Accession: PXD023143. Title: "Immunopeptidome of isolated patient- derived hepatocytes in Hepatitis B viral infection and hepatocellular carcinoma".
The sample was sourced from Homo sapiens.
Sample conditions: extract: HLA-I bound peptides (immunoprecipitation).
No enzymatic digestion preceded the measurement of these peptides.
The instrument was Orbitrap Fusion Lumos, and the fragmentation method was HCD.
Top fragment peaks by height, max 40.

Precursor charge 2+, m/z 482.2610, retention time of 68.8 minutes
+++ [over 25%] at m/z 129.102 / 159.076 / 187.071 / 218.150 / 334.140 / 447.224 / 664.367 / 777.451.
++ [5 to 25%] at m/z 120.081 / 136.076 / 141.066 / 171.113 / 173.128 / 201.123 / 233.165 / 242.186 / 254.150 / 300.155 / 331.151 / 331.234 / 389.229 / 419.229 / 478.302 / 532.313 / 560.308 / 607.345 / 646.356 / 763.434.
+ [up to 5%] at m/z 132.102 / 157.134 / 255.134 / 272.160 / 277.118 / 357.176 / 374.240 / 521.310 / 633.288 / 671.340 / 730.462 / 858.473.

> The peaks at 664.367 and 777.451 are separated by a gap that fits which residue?
A gap of 113.084 fits leucine or isoleucine (L/I), residue mass 113.084.

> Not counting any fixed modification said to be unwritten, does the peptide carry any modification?
No, nothing to report.

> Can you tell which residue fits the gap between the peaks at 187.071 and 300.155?
gap=113.084; residue=leucine or isoleucine (L/I); residue mass=113.084

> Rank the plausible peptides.
DALGEFIKA - 0.99

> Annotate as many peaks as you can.
* 120.081 = F immonium
* 159.076 = a2
* 171.113 = internal LG
* 187.071 = b2
* 201.123 = y2-NH3
* 218.150 = y2
* 242.186 = internal IK
* 272.160 = a3
* 277.118 = internal EF
* 300.155 = b3
* 331.234 = y3
* 334.140 = internal GEF
* 357.176 = b4
* 389.229 = y7++
* 447.224 = internal LGEF
* 478.302 = y4
* 607.345 = y5
* 633.288 = b6
* 646.356 = y6-H2O
* 664.367 = y6
* 777.451 = y7